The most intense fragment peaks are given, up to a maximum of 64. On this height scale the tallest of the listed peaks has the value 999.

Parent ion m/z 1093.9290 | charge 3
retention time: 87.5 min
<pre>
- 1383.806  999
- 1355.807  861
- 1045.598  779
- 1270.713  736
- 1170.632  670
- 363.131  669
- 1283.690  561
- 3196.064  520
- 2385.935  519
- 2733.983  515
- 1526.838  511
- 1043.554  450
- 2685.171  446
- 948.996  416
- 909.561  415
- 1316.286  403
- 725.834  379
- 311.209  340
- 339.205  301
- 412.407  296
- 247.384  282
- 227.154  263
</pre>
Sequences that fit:
- ALRELLFTTPGALPC[Carbamidomethyl]LSGVILFEETLYQK [0.60]
Precursor neutral mass: 3278.765 Da
Fragment annotation: 1283.69 y10, 1526.84 y13, 949.00 y16++, 1045.60 b9, 1270.71 b12, 1383.81 b13, 1355.81 a13, 339.21 internal-PGAL

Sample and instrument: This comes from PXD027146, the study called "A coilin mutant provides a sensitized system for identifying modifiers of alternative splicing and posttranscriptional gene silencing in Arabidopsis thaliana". The specimen is from Arabidopsis thaliana. Sample conditions: strain: Col-0; material: seedlings; time: 2 weeks old. Peptides were generated by digestion with trypsin. Note that the data were acquired on Q Exactive with HCD fragmentation.